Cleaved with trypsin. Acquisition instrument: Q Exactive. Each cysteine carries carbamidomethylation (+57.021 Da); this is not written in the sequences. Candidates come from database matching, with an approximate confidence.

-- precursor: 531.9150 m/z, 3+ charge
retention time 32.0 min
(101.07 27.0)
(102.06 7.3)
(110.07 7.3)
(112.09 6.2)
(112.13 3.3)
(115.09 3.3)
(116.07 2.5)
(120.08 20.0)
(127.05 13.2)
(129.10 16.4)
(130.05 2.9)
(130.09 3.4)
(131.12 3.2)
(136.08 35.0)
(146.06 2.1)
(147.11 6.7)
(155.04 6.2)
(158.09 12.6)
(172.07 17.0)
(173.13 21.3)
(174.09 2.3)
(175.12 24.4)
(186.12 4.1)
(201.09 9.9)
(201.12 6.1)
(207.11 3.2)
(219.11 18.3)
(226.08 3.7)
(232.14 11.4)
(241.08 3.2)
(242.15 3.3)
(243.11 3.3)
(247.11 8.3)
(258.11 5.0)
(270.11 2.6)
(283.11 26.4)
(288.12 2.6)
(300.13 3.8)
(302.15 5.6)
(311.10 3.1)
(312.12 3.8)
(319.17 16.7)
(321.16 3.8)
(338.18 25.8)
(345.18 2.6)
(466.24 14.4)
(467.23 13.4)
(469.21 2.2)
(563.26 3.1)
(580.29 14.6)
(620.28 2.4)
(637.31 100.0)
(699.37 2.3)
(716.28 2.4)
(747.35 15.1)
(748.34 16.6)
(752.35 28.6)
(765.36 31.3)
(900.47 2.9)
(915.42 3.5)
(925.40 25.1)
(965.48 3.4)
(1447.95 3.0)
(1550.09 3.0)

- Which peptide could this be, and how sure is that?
  GNQEAESLQGNFSGR
Estimated probability: 0.99

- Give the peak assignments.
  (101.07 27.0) [imm(Q)]
(102.06 7.3) [imm(E)]
(110.07 7.3) [unassigned]
(112.09 6.2) [imm(R-NH3)]
(112.13 3.3) [unassigned]
(115.09 3.3) [unassigned]
(116.07 2.5) [unassigned]
(120.08 20.0) [imm(F)]
(127.05 13.2) [unassigned]
(129.10 16.4) [unassigned]
(130.05 2.9) [unassigned]
(130.09 3.4) [unassigned]
(131.12 3.2) [unassigned]
(136.08 35.0) [unassigned]
(146.06 2.1) [unassigned]
(147.11 6.7) [unassigned]
(155.04 6.2) [b_2-NH3]
(158.09 12.6) [y_1-NH3]
(172.07 17.0) [b_2]
(173.13 21.3) [internal-SL-CO]
(174.09 2.3) [unassigned]
(175.12 24.4) [y_1]
(186.12 4.1) [unassigned]
(201.09 9.9) [internal-EA]
(201.12 6.1) [internal-SL]
(207.11 3.2) [unassigned]
(219.11 18.3) [unassigned]
(226.08 3.7) [unassigned]
(232.14 11.4) [y_2]
(241.08 3.2) [unassigned]
(242.15 3.3) [internal-LQ]
(243.11 3.3) [internal-NQ]
(247.11 8.3) [unassigned]
(258.11 5.0) [internal-QE]
(270.11 2.6) [internal-AES-H2O]
(283.11 26.4) [b_3-NH3]
(288.12 2.6) [internal-AES]
(300.13 3.8) [b_3]
(302.15 5.6) [y_3-NH3]
(311.10 3.1) [unassigned]
(312.12 3.8) [unassigned]
(319.17 16.7) [y_3]
(321.16 3.8) [unassigned]
(338.18 25.8) [unassigned]
(345.18 2.6) [unassigned]
(466.24 14.4) [y_4]
(467.23 13.4) [unassigned]
(469.21 2.2) [unassigned]
(563.26 3.1) [y_5-NH3]
(580.29 14.6) [y_5]
(620.28 2.4) [y_6-NH3]
(637.31 100.0) [y_6]
(699.37 2.3) [unassigned]
(716.28 2.4) [b_7]
(747.35 15.1) [y_7-H2O]
(748.34 16.6) [y_7-NH3]
(752.35 28.6) [unassigned]
(765.36 31.3) [y_7]
(900.47 2.9) [unassigned]
(915.42 3.5) [unassigned]
(925.40 25.1) [unassigned]
(965.48 3.4) [y_9]
(1447.95 3.0) [unassigned]
(1550.09 3.0) [unassigned]

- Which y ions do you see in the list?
  y1, y2, y3, y4, y5, y6, y7 and y9.

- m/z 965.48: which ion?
  m/z 965.48 is identified as y_9, representing the last 9 residues (SLQGNFSGR), charge 1+.

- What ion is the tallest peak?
  The peak at m/z 637.31 comes from y_6, that is, the last 6 residues (GNFSGR), charge 1+.